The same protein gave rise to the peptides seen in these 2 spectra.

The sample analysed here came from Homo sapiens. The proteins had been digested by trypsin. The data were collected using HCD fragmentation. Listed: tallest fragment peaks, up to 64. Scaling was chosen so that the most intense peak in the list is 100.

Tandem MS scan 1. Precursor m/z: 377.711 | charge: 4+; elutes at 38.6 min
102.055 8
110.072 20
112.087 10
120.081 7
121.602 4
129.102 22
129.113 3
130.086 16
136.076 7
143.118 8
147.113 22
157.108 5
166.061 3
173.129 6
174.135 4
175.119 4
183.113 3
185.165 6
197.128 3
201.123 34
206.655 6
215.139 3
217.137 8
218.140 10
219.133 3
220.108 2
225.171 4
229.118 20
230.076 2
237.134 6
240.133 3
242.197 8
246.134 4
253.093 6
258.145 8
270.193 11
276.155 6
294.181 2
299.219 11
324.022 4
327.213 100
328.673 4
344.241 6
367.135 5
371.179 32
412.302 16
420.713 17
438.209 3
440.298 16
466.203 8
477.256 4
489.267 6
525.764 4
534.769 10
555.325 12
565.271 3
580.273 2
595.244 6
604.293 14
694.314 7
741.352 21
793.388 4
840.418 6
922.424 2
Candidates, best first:
#1 RIGIDLVHDNVEK - confident, 99%
Matched peaks:
102.055 8 imm(E)
110.072 20 imm(H)
112.087 10 imm(R-NH3)
120.081 7 unknown
121.602 4 unknown
129.102 22 y1-H2O
129.113 3 a1
130.086 16 y1-NH3
136.076 7 unknown
143.118 8 unknown
147.113 22 y1
157.108 5 unknown
166.061 3 unknown
173.129 6 unknown
174.135 4 unknown
175.119 4 unknown
183.113 3 unknown
185.165 6 unknown
197.128 3 unknown
201.123 34 int(ID-CO)
206.655 6 unknown
215.139 3 unknown
217.137 8 unknown
218.140 10 unknown
219.133 3 unknown
220.108 2 unknown
225.171 4 unknown
229.118 20 int(ID)
230.076 2 int(DN)
237.134 6 int(VH)
240.133 3 unknown
242.197 8 a2
246.134 4 unknown
253.093 6 int(HD)
258.145 8 y2-H2O
270.193 11 b2
276.155 6 y2
294.181 2 unknown
299.219 11 a3
324.022 4 unknown
327.213 100 b3
328.673 4 unknown
344.241 6 unknown
367.135 5 int(HDN)
371.179 32 y6++
412.302 16 a4
420.713 17 y7++
438.209 3 unknown
440.298 16 b4
466.203 8 int(VHDN)
477.256 4 y8++
489.267 6 y4
525.764 4 y9-H2O++
534.769 10 y9++
555.325 12 b5
565.271 3 unknown
580.273 2 unknown
595.244 6 unknown
604.293 14 y5
694.314 7 unknown
741.352 21 y6
793.388 4 unknown
840.418 6 y7
922.424 2 unknown

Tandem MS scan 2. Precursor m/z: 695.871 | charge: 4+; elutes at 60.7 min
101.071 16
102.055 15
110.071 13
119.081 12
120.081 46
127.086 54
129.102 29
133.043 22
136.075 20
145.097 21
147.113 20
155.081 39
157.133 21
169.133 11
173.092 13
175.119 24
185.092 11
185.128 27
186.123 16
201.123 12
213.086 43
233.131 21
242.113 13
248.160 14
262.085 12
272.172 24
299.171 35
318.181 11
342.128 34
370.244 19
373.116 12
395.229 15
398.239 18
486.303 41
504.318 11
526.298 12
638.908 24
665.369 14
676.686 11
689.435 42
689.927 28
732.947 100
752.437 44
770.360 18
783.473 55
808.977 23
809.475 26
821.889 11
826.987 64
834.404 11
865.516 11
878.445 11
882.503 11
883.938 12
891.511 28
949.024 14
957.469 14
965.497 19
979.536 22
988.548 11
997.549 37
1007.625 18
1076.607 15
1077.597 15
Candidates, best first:
#1 IANVQTC(+57.02)PDESTSTLRPPTILPTLR - confident, 99%
Matched peaks:
101.071 16 imm(Q)
102.055 15 imm(E)
110.071 13 unknown
119.081 12 unknown
120.081 46 unknown
127.086 54 unknown
129.102 29 unknown
133.043 22 imm(C(cam))
136.075 20 unknown
145.097 21 unknown
147.113 20 unknown
155.081 39 unknown
157.133 21 a2
169.133 11 unknown
173.092 13 unknown
175.119 24 y1
185.092 11 int(PD-CO)
185.128 27 b2
186.123 16 y3-H2O++
201.123 12 unknown
213.086 43 int(PD)
233.131 21 unknown
242.113 13 unknown
248.160 14 unknown
262.085 12 int(TC(+57.02))
272.172 24 unknown
299.171 35 b3
318.181 11 unknown
342.128 34 int(PDE)
370.244 19 a4
373.116 12 int(C(+57.02)PD)
395.229 15 unknown
398.239 18 b4
486.303 41 y4
504.318 11 y9++
526.298 12 b5
638.908 24 y11++
665.369 14 y18+++
676.686 11 unknown
689.435 42 y12++
689.927 28 unknown
732.947 100 y13++
752.437 44 unknown
770.360 18 unknown
783.473 55 y14++
808.977 23 unknown
809.475 26 unknown
821.889 11 unknown
826.987 64 y15++
834.404 11 unknown
865.516 11 unknown
878.445 11 unknown
882.503 11 y16-H2O++
883.938 12 unknown
891.511 28 y16++
949.024 14 y17++
957.469 14 unknown
965.497 19 unknown
979.536 22 unknown
988.548 11 y18-H2O++
997.549 37 y18++
1007.625 18 y9
1076.607 15 unknown
1077.597 15 unknown

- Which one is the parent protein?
  Tektin-5 (TEKT5, Q96M29).

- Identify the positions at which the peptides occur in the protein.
  IANVQTCPDESTSTLRPPTILPTLR (58-82), RIGIDLVHDNVEK (200-212).

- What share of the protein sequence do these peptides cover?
  38 of 485 residues; coverage 8%.